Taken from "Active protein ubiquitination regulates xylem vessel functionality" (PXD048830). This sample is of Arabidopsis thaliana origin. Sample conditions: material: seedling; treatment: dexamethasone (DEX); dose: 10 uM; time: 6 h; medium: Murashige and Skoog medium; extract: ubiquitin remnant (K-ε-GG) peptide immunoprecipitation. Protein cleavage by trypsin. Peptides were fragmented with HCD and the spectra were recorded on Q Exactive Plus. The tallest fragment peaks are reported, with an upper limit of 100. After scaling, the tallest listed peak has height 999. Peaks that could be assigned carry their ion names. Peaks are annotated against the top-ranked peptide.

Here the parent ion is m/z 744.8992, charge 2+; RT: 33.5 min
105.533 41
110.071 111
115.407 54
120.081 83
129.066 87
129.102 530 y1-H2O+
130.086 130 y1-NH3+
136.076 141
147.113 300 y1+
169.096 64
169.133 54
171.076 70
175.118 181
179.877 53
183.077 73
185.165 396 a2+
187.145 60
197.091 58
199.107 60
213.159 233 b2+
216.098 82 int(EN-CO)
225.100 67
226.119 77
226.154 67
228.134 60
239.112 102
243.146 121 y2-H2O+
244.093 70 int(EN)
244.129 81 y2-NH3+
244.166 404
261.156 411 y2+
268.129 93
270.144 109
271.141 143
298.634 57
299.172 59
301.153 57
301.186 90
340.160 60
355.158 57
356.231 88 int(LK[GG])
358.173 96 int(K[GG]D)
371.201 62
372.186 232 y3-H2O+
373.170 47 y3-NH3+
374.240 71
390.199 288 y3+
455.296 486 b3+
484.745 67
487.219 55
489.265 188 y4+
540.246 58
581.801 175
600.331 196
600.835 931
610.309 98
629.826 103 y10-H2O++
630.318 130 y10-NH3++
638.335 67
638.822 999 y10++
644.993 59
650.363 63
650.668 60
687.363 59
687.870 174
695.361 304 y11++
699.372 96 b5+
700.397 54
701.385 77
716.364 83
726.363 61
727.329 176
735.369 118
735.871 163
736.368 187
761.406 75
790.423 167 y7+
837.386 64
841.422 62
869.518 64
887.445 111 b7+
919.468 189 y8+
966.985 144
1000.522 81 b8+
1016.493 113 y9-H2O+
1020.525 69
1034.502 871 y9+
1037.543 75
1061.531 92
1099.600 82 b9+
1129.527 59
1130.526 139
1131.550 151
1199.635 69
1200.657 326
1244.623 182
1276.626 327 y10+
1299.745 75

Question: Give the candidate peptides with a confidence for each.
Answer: {"VLK[GG]DETSLVENK": "confident"}

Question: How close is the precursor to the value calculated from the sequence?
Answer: The deviation from the calculated m/z of 744.8988 is +0.5 ppm.

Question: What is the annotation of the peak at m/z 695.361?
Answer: Peak at m/z 695.361, assigned y11++: the last 11 residues (LKDETSLVENK), charge 2+.

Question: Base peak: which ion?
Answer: The peak at m/z 638.822 is assigned to y10++, which represents the last 10 residues (KDETSLVENK), charge 2+.